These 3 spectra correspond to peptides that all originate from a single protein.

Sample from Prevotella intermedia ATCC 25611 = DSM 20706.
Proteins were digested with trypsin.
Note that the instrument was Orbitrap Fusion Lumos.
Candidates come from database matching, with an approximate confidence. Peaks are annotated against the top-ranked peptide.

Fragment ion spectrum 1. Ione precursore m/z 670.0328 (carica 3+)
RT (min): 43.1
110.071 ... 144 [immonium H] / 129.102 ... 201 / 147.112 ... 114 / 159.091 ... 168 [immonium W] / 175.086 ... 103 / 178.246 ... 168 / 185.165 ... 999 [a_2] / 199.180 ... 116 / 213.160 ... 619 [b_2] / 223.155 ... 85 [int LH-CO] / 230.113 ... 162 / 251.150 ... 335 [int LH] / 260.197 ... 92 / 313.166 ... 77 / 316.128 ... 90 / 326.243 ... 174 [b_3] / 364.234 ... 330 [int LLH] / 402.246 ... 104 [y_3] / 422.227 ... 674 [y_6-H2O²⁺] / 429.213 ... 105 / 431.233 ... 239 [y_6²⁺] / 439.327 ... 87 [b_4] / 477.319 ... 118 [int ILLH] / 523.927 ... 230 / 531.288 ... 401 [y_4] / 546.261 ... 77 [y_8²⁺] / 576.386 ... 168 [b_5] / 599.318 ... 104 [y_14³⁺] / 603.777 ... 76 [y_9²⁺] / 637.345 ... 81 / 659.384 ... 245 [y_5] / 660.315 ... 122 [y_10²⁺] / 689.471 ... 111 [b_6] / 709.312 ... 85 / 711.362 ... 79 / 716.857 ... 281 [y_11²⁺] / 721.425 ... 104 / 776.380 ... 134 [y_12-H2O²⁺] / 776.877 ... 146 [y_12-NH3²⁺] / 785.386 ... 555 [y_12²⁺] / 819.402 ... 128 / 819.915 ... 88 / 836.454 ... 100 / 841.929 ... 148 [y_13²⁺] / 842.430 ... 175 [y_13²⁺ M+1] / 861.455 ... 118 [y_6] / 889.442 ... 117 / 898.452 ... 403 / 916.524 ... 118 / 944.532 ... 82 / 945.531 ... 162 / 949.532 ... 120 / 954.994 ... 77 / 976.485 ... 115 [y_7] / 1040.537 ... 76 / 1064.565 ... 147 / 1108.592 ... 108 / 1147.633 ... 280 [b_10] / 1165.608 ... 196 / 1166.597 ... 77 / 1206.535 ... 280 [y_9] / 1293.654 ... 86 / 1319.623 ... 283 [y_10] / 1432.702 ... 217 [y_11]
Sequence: VILLHLIDDDW(ox)KENLR
Confidence: fairly high, 90%

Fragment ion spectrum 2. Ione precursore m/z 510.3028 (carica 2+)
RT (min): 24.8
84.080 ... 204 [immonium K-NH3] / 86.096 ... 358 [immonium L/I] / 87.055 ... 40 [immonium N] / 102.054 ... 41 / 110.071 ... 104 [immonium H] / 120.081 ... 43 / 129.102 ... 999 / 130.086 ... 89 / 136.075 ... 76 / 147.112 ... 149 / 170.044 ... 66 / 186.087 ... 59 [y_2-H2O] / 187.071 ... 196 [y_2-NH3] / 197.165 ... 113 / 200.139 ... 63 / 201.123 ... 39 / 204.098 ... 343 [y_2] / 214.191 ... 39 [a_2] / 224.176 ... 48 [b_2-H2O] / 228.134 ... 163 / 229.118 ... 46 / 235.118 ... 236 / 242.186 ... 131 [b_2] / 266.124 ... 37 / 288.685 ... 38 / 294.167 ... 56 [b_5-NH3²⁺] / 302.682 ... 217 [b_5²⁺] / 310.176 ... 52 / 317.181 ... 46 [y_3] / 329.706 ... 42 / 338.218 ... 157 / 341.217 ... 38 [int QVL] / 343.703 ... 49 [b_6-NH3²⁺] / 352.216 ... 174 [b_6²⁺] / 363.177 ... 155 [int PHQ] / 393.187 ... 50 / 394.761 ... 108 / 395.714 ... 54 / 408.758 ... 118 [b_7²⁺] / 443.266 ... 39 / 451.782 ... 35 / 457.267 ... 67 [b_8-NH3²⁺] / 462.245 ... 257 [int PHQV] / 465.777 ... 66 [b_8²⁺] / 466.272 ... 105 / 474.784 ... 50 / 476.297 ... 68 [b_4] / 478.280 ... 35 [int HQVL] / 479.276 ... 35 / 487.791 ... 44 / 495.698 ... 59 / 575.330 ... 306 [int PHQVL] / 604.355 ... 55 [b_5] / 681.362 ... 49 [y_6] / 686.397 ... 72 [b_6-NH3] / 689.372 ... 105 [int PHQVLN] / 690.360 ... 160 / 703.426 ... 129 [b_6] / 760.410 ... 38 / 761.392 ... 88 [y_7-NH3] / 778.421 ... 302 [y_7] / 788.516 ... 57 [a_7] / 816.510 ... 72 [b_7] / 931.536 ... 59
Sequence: KIPHQVLNA
Confidence: high, 99%

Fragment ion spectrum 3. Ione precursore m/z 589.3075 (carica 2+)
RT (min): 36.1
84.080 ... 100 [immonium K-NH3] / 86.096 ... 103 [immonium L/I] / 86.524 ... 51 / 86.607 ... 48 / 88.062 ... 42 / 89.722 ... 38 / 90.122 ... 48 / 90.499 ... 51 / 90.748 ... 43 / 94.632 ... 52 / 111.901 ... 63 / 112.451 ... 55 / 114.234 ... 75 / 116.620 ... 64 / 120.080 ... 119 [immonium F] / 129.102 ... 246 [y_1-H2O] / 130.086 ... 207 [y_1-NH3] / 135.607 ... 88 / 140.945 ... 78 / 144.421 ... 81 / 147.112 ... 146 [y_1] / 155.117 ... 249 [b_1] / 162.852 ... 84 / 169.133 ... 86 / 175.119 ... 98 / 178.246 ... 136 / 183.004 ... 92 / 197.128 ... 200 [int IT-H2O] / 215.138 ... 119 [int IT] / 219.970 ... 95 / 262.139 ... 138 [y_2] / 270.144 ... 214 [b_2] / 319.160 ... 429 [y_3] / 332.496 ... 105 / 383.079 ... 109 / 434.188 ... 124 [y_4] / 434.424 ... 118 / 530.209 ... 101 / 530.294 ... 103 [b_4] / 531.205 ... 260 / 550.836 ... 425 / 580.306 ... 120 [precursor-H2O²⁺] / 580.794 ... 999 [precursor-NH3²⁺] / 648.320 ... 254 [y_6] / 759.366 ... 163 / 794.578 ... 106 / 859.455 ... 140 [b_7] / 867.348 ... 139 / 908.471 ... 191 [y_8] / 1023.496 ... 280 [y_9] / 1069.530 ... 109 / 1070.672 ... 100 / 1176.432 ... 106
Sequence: (+26)-KDFITIDGDK
Confidence: fairly high, 90%

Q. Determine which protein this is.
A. Protein translocase subunit SecA (secA, A0A0T7APW0).

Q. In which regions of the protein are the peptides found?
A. KDFITIDGDK (144-153), KIPHQVLNA (669-677), VILLHLIDDDWKENLR (970-985).

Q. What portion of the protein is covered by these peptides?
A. Covered: 35 of 1118 residues = 3%.